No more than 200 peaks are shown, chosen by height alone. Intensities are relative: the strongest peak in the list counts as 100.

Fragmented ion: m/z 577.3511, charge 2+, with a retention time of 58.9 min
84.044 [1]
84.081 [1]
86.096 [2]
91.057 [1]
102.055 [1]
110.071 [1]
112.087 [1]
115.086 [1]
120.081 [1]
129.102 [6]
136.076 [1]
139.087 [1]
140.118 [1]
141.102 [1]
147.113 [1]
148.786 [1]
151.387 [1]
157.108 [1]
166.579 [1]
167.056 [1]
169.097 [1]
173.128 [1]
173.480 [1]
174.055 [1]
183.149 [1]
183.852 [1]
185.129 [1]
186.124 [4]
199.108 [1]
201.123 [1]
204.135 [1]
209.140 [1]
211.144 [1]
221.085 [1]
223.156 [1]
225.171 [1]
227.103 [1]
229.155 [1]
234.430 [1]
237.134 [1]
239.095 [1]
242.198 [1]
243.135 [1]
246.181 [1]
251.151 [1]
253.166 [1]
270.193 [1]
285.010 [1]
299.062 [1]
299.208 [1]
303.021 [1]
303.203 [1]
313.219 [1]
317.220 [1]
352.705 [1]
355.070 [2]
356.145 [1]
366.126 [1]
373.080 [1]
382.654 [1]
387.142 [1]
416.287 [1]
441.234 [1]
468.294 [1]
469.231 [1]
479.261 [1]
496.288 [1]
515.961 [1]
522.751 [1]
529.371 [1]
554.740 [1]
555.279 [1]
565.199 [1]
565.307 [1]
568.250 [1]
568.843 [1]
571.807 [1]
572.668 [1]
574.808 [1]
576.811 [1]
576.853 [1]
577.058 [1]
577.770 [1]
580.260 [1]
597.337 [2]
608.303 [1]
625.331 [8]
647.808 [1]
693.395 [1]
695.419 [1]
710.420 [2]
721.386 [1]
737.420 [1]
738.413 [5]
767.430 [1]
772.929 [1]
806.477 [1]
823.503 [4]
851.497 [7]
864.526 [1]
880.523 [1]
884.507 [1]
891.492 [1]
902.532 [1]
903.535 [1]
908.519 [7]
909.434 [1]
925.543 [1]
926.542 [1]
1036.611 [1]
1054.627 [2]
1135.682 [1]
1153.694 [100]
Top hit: RIPEEILGKV
How sure: almost certain
Other possibilities: none
Modified residues: none; Molecular formula: C52H92N14O15; Protein match: Dual specificity mitogen-activated protein kinase kinase 2 (MAP2K2, P36507); Protein positions: 164-173; Taxon: Homo sapiens
Peaks accounted for: 246.181 is y2, 303.203 is y3, 416.287 is y4, 529.371 is y5, 884.507 is y8, 270.193 is b2, 496.288 is b4, 625.331 is b5, 738.413 is b6, 851.497 is b7, 908.519 is b8, 1036.611 is b9, 229.155 is y2-NH3, 253.166 is b2-NH3, 479.261 is b4-NH3, 608.303 is b5-NH3, 721.386 is b6-NH3, 891.492 is b8-NH3, 242.198 is a2, 468.294 is a4, 597.337 is a5, 710.420 is a6, 823.503 is a7, 880.523 is a8, 1153.694 is p, 84.044 is Imm-E-H2O, 84.081 is Imm-K-NH3, 86.096 is Imm-L/I, 102.055 is Imm-E, 112.087 is Imm-R-NH3

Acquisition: This one is from Homo sapiens. Experimental condition: run type: fraction series; strain: SK-N-MC expressing HLA-A*02:01; material: cells; health: Ewing sarcoma; treatment: untreated; extract: HLA class I peptides (bb7.2 immunoprecipitation); fraction: 2. The samples were not digested with a protease. The instrument was Orbitrap Fusion.